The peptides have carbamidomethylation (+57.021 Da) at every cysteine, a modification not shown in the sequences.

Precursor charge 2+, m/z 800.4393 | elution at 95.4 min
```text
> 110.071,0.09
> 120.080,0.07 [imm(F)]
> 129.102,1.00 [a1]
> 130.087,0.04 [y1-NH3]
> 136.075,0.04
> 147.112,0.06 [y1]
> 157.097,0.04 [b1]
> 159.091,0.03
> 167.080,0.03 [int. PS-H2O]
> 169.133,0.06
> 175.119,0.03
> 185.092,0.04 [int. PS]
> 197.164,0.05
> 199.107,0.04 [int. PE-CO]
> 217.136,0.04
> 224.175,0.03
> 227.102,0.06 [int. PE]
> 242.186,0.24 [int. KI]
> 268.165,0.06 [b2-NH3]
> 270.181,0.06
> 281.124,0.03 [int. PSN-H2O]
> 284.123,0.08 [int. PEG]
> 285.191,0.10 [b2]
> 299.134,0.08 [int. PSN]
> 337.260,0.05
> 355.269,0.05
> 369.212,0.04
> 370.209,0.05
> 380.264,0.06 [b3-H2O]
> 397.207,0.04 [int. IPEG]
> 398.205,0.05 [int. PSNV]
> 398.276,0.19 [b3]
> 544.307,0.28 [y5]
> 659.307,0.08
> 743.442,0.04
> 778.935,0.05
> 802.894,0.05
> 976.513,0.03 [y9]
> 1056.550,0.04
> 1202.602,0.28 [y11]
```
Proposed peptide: [+43.0058]-LKIPEGLFDPSNVK, 40%

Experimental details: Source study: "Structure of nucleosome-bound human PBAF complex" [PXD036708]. The sample under study is from Homo sapiens. The sample: strain: Expi293F; material: purified recombinant PBAF complex bound to acetylated nucleosome; treatment: DSS cross-linking with ADP-BeF3. Cleaved with trypsin. Fragment spectra were generated by HCD and measured on Q Exactive.